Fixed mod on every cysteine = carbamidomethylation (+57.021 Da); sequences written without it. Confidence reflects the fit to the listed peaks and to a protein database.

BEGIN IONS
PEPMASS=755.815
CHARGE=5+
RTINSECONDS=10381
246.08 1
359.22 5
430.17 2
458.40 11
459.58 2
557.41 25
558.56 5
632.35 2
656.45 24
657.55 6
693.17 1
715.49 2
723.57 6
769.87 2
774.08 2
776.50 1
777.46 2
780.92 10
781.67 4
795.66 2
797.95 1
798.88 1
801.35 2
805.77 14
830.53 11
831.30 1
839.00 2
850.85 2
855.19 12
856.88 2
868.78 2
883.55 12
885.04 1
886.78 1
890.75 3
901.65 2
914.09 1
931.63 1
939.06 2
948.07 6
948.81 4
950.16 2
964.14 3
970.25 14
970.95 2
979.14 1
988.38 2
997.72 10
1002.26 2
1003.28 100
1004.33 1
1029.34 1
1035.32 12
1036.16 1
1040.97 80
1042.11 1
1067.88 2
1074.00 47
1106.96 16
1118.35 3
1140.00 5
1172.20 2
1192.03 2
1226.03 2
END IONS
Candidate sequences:
- GTFAALSELHCDKLHVDPENFKLLGNVLVVVLAR (prob. 90%)
Mods: only the fixed ones; Theoretical neutral mass: 3774.0291 Da; Bond coverage: 9 of 33; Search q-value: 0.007; Protein: Hemoglobin subunit beta (HBB, P02070); Position in protein: 82-115; Protein's organism: Bos taurus; Order taken from the database: G1-E8, L9-V16, P18-N20, F21-N26, V31-R34
Matched peaks:
m/z 1003.28: b27^3+
m/z 1040.97: b28^3+
m/z 1074.00: b29^3+
m/z 557.41: y5
m/z 656.45: y6
m/z 1106.96: b30^3+
m/z 970.25: b26^3+
m/z 458.40: y4
m/z 657.55: y6 isotope
m/z 948.07: b17^2+
m/z 558.56: y5 isotope
m/z 890.75: b16^2+
m/z 1118.35: b20^2+
m/z 939.06: b17-H2O^2+
m/z 777.46: b8
m/z 459.58: y4 isotope

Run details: The sample was sourced from Bos taurus. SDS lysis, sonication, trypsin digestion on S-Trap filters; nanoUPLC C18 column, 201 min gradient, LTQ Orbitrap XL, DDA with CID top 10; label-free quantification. Sample conditions: material: brain cortex; health: healthy; treatment: adult (7-12 years). Protein cleavage by trypsin. Fragmented using CID. The fragment scans are low resolution (about ±0.5 m/z).